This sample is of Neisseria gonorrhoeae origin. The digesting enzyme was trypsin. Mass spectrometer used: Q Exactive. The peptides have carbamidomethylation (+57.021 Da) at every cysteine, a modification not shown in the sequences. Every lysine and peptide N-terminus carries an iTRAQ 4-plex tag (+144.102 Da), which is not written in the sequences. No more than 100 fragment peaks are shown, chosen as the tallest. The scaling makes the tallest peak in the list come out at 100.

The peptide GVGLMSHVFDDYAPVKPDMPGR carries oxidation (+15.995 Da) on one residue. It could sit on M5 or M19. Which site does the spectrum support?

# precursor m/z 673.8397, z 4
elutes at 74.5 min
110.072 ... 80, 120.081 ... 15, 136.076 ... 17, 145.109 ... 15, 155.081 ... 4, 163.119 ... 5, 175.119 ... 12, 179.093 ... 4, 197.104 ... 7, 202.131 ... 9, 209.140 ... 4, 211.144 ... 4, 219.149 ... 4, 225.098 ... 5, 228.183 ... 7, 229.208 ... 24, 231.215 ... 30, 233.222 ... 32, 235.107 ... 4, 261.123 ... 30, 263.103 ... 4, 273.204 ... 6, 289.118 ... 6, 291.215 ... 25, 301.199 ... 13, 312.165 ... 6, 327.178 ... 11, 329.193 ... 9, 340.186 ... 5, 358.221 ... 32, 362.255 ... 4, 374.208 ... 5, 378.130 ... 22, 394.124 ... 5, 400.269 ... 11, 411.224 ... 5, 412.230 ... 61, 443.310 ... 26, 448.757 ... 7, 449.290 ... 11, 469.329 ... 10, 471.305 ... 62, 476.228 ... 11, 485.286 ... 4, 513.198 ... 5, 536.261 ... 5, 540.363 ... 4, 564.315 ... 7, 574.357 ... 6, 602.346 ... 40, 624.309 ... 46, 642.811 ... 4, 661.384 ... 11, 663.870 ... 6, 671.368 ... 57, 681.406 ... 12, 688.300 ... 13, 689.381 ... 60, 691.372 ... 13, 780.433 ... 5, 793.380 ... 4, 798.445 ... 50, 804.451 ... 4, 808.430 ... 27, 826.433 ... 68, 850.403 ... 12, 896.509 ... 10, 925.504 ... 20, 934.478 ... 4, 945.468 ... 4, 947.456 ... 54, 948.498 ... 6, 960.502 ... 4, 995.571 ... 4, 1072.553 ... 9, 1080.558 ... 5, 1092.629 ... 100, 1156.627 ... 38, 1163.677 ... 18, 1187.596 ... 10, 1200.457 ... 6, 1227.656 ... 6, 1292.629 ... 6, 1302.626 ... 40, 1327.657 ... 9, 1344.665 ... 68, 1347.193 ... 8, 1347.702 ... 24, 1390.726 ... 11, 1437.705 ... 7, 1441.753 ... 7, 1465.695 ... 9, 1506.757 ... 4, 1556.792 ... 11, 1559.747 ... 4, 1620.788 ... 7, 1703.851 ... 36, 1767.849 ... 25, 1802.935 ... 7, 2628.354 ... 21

Evidence: b_5 at 602.346, b_6 at 689.381 and b_7 at 826.433. Fits M19. Does not fit M5. Result: site M19, GVGLMSHVFDDYAPVKPDM[+15.9949]PGR.

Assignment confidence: 99%
Peak identities: 1092.629 y_9-CH4SO, 110.072 H immonium, 826.433 b_7, 471.305 b_4, 412.230 y_4-CH4SO, 689.381 b_6, 671.368 b_6-H2O, 798.445 a_7, 624.309 y_6-CH4SO, 602.346 b_5, 1302.626 b_11, 1156.627 y_9, 1703.851 y_14-CH4SO, 358.221 b_3, 808.430 b_7-H2O, 443.310 a_4, 1767.849 y_14, 378.130 int FDD, 925.504 b_8, 136.076 Y immonium, 120.081 F immonium, 145.109 whole tag, 301.199 b_2, 175.119 y_1, 681.406 int PVKPD, 1390.726 y_11, 661.384 a_6, 476.228 y_4, 1556.792 y_13-CH4SO, 1187.596 b_10, 469.329 int PVK, 896.509 y_7-CH4SO, 329.193 y_3, 202.131 b_1, 1465.695 b_12, 1620.788 y_13, 197.104 int SH-CO, 1441.753 y_12-CH4SO, 1437.705 a_12, 1227.656 y_10, 312.165 y_3-NH3, 273.204 a_2, 394.124 int DDY, 225.098 int SH, 485.286 int KPD, 263.103 int FD, 540.363 int APVK, 995.571 y_8-CH4SO, 642.811 b_11-H2O^2, 960.502 y_7, 155.081 int PG, 235.107 int YA